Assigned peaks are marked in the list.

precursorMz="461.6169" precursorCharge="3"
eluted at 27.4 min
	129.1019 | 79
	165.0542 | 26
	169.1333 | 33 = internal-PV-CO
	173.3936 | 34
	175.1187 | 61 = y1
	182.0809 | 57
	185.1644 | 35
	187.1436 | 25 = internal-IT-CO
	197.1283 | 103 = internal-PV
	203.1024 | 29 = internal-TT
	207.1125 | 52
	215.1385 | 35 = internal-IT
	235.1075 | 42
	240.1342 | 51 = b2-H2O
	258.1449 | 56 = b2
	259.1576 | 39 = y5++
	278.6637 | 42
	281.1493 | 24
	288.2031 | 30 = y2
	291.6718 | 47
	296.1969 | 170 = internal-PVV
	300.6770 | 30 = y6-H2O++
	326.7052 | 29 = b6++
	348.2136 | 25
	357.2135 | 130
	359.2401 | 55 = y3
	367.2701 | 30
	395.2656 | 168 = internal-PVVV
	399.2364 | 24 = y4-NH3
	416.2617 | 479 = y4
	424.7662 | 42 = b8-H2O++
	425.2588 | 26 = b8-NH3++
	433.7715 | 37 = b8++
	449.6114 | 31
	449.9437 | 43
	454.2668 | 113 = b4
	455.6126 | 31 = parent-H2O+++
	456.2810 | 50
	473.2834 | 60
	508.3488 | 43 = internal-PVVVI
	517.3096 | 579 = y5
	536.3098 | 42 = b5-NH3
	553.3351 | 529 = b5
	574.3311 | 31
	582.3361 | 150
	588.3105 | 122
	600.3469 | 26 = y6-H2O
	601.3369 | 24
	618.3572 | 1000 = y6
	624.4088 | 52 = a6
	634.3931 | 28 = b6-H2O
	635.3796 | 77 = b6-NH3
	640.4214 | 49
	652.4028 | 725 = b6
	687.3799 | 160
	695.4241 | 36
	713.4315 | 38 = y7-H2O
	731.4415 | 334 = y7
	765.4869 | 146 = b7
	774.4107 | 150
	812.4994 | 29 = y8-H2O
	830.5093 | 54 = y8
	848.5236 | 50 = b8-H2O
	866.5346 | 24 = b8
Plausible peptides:
1. KEPVVVITTGALR 0.99
Mods: none
Intensity explained: 78%
Taxon: Ferrimicrobium acidiphilum
Observed mass: 1381.829 Da
Stretches of unproven order: K1-E2, P3-V4

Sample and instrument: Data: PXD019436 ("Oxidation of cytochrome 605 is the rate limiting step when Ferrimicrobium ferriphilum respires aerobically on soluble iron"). Derived from Ferrimicrobium acidiphilum DSM 19497. Experimental condition: run type: fraction series; strain: DSM 19497; material: cells; fraction: basic reverse phase fraction 09. Proteolysis was carried out with trypsin. Measured on Orbitrap Fusion (HCD).